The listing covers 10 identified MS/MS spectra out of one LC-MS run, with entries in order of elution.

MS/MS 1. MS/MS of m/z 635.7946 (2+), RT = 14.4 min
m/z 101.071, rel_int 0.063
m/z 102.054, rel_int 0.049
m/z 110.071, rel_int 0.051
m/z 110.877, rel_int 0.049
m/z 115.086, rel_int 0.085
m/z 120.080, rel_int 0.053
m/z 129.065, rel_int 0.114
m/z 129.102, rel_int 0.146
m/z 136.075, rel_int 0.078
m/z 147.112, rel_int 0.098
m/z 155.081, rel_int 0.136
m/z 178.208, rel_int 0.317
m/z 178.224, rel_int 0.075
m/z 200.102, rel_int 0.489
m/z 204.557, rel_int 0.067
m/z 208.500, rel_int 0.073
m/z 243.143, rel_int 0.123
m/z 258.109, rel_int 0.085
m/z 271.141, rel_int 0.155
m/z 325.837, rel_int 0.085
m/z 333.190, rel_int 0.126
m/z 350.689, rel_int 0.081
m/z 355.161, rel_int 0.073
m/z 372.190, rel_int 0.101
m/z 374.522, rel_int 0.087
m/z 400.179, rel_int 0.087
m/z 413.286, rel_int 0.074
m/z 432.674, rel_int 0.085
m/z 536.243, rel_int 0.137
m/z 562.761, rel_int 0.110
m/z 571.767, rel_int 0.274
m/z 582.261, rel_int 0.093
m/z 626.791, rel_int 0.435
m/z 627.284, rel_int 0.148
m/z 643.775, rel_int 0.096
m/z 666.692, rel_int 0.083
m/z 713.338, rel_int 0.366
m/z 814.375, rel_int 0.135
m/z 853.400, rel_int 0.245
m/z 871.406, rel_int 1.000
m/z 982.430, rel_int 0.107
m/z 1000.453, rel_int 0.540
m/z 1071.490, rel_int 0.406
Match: GAAAEGTGGEHWK
Confidence: secure
Other possibilities: n/a
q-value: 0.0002
Measured neutral mass: 1269.575 Da
Cleavage: one end was not made by the enzyme
Fragment matches:
147.11: y1
333.19: y2
713.34: y6
814.38: y7
871.41: y8
1000.45: y9
1071.49: y10
536.24: y10 2+
571.77: y11 2+
129.07: b2
200.10: b3
271.14: b4
400.18: b5
129.10: y1-H2O
582.26: y4-NH3
853.40: y8-H2O
982.43: y9-H2O
101.07: a2
243.14: a4
372.19: a5
626.79: p-H2O 2+
627.28: p-NH3 2+
258.11: internal AEG
102.05: imm E
110.07: imm H

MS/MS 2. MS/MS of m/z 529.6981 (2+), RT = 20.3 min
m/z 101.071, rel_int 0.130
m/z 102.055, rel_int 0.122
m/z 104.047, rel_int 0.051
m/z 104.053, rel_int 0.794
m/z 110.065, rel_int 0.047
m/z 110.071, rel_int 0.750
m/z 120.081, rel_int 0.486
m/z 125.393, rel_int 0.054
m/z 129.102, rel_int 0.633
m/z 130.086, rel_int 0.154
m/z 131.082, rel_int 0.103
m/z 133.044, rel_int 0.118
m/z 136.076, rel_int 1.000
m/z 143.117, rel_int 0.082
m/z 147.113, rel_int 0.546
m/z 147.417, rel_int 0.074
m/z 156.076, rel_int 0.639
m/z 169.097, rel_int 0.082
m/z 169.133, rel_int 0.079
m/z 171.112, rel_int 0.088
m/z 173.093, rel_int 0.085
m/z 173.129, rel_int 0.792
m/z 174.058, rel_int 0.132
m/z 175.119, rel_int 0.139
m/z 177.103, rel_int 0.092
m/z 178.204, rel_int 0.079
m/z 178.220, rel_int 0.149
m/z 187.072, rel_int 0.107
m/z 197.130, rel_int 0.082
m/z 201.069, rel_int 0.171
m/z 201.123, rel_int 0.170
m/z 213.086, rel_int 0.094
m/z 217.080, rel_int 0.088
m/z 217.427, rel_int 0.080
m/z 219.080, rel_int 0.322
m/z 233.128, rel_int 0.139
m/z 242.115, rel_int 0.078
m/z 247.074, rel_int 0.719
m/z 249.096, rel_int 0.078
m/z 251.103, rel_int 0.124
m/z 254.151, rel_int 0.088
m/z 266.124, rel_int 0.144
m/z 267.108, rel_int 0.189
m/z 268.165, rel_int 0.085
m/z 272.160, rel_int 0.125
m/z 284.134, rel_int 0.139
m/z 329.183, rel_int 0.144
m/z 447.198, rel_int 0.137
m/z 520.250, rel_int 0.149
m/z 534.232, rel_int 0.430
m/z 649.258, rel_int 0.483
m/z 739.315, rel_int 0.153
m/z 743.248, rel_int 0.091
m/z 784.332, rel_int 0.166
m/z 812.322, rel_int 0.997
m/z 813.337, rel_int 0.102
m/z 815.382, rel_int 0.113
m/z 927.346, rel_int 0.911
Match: MDYDSYQH
Confidence: secure
Other possibilities: n/a
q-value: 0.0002
Measured neutral mass: 1057.382 Da
Cleavage: one end was not made by the enzyme
Fragment matches:
156.08: y1
284.13: y2
447.20: y3
534.23: y4
649.26: y5
812.32: y6
927.35: y7
247.07: b2
266.12: y2-H2O
267.11: y2-NH3
219.08: a2
251.10: internal SY
101.07: imm Q
104.05: imm M
110.07: imm H
136.08: imm Y
813.34: y6 M+1

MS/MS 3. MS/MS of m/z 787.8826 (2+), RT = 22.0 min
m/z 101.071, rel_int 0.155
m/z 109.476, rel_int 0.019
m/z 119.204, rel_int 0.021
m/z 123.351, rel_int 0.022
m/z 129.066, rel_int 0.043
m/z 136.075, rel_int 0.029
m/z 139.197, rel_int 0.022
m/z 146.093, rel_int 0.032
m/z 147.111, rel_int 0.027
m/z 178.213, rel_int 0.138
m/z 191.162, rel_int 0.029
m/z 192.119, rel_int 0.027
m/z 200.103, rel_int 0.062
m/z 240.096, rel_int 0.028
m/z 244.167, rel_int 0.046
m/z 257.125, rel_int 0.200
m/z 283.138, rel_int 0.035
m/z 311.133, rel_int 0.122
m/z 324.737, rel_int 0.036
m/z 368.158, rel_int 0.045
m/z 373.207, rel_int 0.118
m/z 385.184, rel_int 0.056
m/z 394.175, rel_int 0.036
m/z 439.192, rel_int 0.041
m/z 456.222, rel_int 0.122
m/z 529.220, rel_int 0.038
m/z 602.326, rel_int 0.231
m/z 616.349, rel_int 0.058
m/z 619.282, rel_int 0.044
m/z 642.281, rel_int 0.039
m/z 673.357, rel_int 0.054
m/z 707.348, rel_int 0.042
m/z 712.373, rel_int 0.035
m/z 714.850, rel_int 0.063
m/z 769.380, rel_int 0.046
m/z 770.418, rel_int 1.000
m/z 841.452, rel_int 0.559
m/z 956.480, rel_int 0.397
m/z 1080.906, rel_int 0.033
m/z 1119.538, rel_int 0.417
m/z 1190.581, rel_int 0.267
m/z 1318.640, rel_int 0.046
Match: GAQQAYDAPAPSRGSV
Confidence: secure
Other possibilities: n/a
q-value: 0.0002
Measured neutral mass: 1573.751 Da
Cleavage: one end was not made by the enzyme
Fragment matches:
602.33: y6
673.36: y7
770.42: y8
841.45: y9
956.48: y10
1119.54: y11
1190.58: y12
1318.64: y13
129.07: b2
257.13: b3
385.18: b4
456.22: b5
619.28: b6
714.85: y14-H2O 2+
240.10: b3-NH3
368.16: b4-NH3
439.19: b5-NH3
101.07: a2
200.10: internal AQ
136.08: imm Y

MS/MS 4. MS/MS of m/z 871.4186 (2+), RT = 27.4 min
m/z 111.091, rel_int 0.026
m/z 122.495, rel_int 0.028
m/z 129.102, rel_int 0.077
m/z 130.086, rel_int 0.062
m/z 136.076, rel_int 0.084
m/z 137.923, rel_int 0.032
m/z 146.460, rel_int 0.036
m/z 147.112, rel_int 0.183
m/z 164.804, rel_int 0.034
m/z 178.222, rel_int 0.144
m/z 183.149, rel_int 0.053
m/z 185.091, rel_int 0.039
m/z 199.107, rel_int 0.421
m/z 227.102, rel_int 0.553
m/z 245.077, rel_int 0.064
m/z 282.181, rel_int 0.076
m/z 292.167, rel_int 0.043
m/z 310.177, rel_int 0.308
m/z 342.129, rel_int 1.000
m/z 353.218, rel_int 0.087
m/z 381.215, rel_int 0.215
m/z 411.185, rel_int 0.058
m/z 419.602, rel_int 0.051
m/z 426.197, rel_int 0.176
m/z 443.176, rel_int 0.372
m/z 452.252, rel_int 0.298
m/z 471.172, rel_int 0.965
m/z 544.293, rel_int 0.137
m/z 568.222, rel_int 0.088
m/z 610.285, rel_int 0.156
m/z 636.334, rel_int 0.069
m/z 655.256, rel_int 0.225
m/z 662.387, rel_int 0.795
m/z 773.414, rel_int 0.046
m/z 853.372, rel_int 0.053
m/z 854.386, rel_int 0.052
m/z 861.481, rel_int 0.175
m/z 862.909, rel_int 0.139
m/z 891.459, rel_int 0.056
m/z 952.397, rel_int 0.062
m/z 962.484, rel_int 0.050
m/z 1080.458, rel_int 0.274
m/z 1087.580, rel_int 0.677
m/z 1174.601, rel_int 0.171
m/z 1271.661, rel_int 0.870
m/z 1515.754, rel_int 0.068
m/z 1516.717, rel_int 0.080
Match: PEDEPSPEAQPIAAYK
Confidence: secure
Other possibilities: n/a
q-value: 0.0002
Measured neutral mass: 1740.823 Da
Cleavage: one end was not made by the enzyme
Fragment matches:
147.11: y1
310.18: y2
381.22: y3
452.25: y4
662.39: y6
861.48: y8
1087.58: y10
544.29: y10 2+
1174.60: y11
1271.66: y12
636.33: y12 2+
227.10: b2
342.13: b3
471.17: b4
568.22: b5
655.26: b6
952.40: b9
1080.46: b10
129.10: y1-H2O
130.09: y1-NH3
292.17: y2-H2O
773.41: y7-NH3
199.11: a2
443.18: a4
862.91: p-NH3 2+
185.09: internal PS
245.08: internal ED
282.18: internal PIA
353.22: internal PIAA
411.19: internal EPSP
426.20: internal PEAQ
610.29: internal PSPEAQ
136.08: imm Y

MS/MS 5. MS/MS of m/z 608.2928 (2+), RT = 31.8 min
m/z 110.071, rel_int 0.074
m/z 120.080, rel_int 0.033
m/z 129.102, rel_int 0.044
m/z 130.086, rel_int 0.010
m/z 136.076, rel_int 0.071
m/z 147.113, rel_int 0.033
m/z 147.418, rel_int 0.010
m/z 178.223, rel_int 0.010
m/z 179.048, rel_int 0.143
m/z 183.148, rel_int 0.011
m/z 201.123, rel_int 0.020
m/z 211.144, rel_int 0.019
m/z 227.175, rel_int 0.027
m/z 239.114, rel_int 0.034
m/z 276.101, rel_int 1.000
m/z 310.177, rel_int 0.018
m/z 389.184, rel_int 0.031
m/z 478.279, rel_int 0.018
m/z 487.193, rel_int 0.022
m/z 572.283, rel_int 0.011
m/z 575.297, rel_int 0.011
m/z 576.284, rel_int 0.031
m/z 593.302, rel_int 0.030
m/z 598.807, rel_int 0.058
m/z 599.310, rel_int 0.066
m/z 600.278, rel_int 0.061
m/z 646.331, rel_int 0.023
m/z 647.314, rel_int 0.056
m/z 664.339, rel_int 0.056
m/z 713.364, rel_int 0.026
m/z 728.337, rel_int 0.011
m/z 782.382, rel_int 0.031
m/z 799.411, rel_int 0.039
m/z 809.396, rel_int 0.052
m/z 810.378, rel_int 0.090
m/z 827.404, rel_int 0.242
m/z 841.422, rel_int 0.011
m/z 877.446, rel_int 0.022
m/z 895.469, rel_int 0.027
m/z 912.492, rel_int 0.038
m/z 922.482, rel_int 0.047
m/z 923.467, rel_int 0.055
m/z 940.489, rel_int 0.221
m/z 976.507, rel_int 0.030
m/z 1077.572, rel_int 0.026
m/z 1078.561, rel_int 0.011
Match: QVIHDAYLPC(cam)
Confidence: probable
Other possibilities: n/a
Measured neutral mass: 1214.571 Da
Fragment matches:
179.05: y1
276.10: y2
389.18: y3
478.28: b4
593.30: b5
664.34: b6
827.40: b7
940.49: b8
575.30: b5-H2O
646.33: b6-H2O
647.31: b6-NH3
809.40: b7-H2O
810.38: b7-NH3
922.48: b8-H2O
923.47: b8-NH3
799.41: a7
912.49: a8
183.15: internal LP-CO
211.14: internal LP
487.19: internal HDAY
110.07: imm H
136.08: imm Y

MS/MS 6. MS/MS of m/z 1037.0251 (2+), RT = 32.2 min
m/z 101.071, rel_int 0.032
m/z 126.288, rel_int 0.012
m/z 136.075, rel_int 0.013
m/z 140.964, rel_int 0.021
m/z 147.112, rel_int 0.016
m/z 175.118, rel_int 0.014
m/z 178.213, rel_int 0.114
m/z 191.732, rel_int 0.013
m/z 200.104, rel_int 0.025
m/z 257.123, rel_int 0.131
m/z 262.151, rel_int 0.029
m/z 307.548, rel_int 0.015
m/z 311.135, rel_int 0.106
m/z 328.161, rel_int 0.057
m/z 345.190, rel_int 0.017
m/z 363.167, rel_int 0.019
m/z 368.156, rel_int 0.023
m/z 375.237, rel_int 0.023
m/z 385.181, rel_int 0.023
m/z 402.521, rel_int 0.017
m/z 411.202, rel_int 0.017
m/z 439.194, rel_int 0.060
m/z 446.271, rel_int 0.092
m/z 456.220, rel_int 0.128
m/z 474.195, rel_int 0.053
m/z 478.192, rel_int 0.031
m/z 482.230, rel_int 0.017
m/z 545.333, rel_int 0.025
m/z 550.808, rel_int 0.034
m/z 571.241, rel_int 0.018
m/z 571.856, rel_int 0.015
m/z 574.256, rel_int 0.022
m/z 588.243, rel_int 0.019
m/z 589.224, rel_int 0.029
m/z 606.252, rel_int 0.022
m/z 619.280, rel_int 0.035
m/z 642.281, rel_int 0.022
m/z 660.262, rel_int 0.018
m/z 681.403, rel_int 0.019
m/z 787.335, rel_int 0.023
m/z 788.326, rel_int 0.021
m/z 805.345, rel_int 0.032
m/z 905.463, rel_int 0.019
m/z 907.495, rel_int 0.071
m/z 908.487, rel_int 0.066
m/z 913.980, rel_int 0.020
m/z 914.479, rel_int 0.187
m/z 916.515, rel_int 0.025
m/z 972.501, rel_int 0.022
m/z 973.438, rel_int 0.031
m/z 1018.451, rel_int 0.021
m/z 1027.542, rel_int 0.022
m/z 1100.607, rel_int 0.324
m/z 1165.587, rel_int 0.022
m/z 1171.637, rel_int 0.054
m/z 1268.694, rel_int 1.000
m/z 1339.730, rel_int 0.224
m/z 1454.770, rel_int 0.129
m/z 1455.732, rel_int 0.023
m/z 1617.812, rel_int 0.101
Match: GAQQAYDAPAPSRGSVQVALS
Confidence: probable
Other possibilities: n/a
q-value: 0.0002
Measured neutral mass: 2072.036 Da
Cleavage: one end was not made by the enzyme
Fragment matches:
916.52: y9
1100.61: y11
550.81: y11 2+
1171.64: y12
1268.69: y13
1339.73: y14
1454.77: y15
1617.81: y16
257.12: b3
385.18: b4
456.22: b5
619.28: b6
805.35: b8
973.44: b10
368.16: b4-NH3
439.19: b5-NH3
787.34: b8-H2O
788.33: b8-NH3
101.07: a2
200.10: internal AQ
328.16: internal AQQ
363.17: internal QAY
478.19: internal QAYD
136.08: imm Y

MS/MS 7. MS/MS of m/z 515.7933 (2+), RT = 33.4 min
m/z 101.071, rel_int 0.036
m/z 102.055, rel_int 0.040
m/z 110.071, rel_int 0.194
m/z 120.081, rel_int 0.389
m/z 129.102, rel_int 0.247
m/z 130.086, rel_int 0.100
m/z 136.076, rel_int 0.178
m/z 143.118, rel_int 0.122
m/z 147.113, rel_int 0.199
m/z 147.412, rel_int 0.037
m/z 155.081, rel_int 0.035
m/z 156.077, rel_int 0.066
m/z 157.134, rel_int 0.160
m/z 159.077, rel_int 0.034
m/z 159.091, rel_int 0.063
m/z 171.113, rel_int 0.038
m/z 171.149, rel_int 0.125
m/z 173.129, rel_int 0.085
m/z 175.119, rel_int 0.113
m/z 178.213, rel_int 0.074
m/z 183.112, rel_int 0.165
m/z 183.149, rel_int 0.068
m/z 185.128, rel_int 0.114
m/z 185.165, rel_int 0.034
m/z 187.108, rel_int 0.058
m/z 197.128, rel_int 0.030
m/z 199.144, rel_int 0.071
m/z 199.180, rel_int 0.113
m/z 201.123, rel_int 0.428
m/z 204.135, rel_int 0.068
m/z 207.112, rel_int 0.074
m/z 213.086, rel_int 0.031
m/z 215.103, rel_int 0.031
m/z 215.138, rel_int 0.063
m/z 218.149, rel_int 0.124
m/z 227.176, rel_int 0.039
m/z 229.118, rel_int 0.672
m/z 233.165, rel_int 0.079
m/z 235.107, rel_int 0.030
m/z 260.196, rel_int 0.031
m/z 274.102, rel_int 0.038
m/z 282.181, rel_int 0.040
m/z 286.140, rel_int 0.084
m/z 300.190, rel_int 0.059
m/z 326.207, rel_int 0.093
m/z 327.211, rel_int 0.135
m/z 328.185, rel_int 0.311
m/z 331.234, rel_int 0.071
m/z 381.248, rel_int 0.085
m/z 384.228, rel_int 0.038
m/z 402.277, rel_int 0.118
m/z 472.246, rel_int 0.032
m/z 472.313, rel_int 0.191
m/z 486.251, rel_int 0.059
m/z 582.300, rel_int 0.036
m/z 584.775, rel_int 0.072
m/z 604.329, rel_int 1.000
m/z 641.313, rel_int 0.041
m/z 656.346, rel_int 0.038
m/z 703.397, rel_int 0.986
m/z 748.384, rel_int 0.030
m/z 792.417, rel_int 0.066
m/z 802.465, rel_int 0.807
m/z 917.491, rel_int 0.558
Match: LDVVSDALAK
Confidence: secure
Other possibilities: n/a
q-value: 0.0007
Measured neutral mass: 1029.572 Da
Cleavage: one end was not made by the enzyme
Fragment matches:
147.11: y1
218.15: y2
331.23: y3
604.33: y6
703.40: y7
802.47: y8
917.49: y9
229.12: b2
328.19: b3
129.10: y1-H2O
130.09: y1-NH3
201.12: a2
300.19: a3
157.13: internal AL-CO
171.15: internal VV-CO
185.13: internal AL
187.11: internal VS
199.14: internal VV
215.10: internal DV
274.10: internal SDA

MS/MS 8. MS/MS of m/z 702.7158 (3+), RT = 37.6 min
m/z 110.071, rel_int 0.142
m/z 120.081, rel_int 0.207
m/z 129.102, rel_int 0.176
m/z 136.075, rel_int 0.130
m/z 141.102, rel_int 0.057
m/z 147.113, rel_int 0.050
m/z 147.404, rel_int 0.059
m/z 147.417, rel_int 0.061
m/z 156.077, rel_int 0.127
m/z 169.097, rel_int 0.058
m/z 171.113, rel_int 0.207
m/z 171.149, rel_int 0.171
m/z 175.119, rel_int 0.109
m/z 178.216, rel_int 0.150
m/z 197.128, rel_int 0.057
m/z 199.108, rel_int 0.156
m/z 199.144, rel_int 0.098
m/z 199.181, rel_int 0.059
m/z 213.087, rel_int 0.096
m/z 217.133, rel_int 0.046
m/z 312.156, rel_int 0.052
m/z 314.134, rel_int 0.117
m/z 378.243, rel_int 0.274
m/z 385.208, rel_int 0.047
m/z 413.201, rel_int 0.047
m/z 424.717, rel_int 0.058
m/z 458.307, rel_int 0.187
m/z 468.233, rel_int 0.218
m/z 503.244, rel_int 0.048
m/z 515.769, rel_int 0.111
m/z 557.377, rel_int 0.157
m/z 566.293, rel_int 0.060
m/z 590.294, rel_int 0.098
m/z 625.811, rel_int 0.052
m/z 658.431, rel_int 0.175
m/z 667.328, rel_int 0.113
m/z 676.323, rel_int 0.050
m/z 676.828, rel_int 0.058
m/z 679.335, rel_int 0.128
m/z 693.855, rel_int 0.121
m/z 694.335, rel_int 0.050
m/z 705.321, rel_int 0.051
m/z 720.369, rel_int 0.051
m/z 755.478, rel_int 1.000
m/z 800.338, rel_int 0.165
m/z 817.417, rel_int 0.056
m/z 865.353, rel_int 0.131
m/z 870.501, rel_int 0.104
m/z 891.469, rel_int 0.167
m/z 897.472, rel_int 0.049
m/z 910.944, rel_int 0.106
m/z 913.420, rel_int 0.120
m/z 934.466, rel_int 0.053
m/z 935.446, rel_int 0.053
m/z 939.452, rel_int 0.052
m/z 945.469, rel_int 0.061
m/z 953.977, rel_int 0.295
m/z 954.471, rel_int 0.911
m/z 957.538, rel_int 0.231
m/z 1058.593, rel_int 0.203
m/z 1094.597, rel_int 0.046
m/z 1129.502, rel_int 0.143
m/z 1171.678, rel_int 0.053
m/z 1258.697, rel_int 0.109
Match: TPDVGLHQSLTSDPTVAVLR
Confidence: probable
Other possibilities: n/a
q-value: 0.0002
Measured neutral mass: 2105.126 Da
Cleavage: one end was not made by the enzyme
Fragment matches:
175.12: y1
458.31: y4
557.38: y5
658.43: y6
755.48: y7
378.24: y7 2+
870.50: y8
957.54: y9
1058.59: y10
1171.68: y11
1258.70: y12
199.11: b2
314.13: b3
413.20: b4
720.37: b7
424.72: b8 2+
468.23: b9 2+
676.32: b13 2+
515.77: b10-H2O 2+
566.29: b11-H2O 2+
667.33: b13-H2O 2+
171.11: a2
385.21: a4
213.09: internal PD
312.16: internal PDV
110.07: imm H
676.83: b13 2+ M+1

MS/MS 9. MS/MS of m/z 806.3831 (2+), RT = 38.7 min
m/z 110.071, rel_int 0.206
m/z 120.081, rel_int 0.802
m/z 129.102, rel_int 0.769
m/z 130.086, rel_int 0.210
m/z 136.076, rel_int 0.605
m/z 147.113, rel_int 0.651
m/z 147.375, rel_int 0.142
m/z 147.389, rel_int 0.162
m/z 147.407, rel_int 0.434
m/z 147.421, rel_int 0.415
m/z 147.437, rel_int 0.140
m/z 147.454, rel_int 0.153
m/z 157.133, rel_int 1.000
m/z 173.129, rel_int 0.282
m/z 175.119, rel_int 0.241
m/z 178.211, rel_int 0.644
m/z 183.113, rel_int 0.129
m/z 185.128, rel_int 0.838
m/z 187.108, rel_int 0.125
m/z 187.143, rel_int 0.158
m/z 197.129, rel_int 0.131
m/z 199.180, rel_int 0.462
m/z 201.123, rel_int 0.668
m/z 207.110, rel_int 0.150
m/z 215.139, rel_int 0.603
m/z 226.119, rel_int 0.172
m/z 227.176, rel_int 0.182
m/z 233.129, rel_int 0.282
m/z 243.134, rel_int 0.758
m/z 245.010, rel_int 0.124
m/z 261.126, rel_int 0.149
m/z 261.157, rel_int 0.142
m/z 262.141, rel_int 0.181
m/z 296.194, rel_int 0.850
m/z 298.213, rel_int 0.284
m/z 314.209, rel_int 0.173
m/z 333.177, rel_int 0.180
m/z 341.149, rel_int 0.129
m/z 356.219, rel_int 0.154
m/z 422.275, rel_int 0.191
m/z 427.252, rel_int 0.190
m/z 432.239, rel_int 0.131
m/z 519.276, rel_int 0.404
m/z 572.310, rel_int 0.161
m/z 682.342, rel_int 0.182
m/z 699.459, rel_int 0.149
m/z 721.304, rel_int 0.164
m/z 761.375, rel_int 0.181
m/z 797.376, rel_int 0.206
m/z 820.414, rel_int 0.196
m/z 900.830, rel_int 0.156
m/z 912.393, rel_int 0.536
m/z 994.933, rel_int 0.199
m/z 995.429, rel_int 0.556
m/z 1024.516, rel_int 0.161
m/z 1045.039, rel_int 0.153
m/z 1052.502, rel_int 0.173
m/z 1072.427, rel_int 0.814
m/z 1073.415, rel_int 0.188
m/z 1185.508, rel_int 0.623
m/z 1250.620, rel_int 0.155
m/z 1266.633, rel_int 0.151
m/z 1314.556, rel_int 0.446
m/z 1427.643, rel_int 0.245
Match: AILELC(cam)DDYSVADK
Confidence: secure
Other possibilities: n/a
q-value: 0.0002
Measured neutral mass: 1610.752 Da
Cleavage: one end was not made by the enzyme
Fragment matches:
147.11: y1
262.14: y2
333.18: y3
432.24: y4
519.28: y5
682.34: y6
797.38: y7
912.39: y8
1072.43: y9
1185.51: y10
1314.56: y11
1427.64: y12
185.13: b2
298.21: b3
427.25: b4
129.10: y1-H2O
130.09: y1-NH3
157.13: a2
356.22: internal ILE
136.08: imm Y
1073.42: y9 M+1

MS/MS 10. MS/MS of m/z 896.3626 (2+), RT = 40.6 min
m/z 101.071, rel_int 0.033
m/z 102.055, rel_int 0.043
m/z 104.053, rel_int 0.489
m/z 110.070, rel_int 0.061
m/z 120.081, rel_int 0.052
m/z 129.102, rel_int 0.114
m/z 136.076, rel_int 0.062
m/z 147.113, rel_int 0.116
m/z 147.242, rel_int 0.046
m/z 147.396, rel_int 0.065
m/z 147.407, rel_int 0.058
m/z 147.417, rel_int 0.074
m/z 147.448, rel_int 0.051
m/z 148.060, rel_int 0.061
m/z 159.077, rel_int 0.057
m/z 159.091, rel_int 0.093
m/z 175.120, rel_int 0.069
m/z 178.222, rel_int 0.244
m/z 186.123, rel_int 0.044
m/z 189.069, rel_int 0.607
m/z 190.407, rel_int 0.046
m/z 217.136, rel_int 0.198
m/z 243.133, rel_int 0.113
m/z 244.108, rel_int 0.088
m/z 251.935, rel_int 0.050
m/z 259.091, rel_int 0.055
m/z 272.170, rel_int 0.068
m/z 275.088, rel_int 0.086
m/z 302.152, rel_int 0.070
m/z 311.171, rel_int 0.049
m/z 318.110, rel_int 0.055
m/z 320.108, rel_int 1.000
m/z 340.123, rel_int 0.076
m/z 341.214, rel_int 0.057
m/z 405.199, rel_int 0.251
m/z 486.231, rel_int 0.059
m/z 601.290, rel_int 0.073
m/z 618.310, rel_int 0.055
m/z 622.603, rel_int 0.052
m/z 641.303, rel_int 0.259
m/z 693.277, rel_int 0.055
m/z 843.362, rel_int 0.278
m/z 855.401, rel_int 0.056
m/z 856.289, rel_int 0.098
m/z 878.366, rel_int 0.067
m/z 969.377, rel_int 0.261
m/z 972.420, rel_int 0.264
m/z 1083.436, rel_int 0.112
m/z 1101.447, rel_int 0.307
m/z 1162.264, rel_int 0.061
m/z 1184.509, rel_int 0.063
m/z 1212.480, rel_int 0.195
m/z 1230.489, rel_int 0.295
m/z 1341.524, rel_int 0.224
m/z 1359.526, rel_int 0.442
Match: MGMIEEEESDHLGWE
Confidence: secure
Other possibilities: n/a
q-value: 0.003
Measured neutral mass: 1790.711 Da
Cleavage: one end was not made by the enzyme
Fragment matches:
148.06: y1
641.30: y5
843.36: y7
1101.45: y9
1230.49: y10
1359.53: y11
189.07: b2
320.11: b3
486.23: y4-H2O
1083.44: y9-H2O
1212.48: y10-H2O
1341.52: y11-H2O
243.13: internal IE
244.11: internal GW
259.09: internal EE
302.15: internal GMI
340.12: internal SDH
102.06: imm E
104.05: imm M
110.07: imm H
159.09: imm W

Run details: Sample details: run type: standard; material: synthetic tryptic peptide pool. Instrument used: Orbitrap Fusion ETD. Fragmentation used: HCD. Origin: chemical peptide synthesis.